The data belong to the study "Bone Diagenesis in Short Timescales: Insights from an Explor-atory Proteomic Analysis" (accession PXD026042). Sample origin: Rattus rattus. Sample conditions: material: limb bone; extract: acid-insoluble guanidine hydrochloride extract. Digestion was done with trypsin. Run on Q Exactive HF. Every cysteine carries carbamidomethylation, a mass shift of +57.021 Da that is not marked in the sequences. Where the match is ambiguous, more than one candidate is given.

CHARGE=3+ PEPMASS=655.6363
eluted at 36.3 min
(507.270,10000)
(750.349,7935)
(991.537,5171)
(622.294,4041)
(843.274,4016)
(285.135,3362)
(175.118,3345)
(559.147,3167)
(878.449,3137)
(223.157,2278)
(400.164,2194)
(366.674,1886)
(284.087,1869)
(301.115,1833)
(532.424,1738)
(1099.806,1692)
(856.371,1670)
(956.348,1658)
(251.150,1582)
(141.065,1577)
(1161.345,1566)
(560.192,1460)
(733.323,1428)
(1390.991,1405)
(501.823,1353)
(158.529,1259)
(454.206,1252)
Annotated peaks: 175.12: y1, 507.27: y4, 622.29: y5, 750.35: y6, 878.45: y7, 991.54: y8, 733.32: y6-17, 366.67: y6-18^2, 284.09: b3-18, 559.15: b5-18, 843.27: b7-18, 956.35: b8-18, 223.16: int(HI-28), 251.15: int(HI), 285.14: int(FH), 301.12: int(QDG), 400.16: int(DFH), 560.19: int(CDFH)
Peptide call: EGDCDFHILKQDGQFR (90%)
PTMs: only the fixed ones
Mass error: +1.2 ppm
Matched intensity: 82%
Bond coverage: 6 of 15
Observed mass: 1963.887 Da
Specificity: one end was not made by the enzyme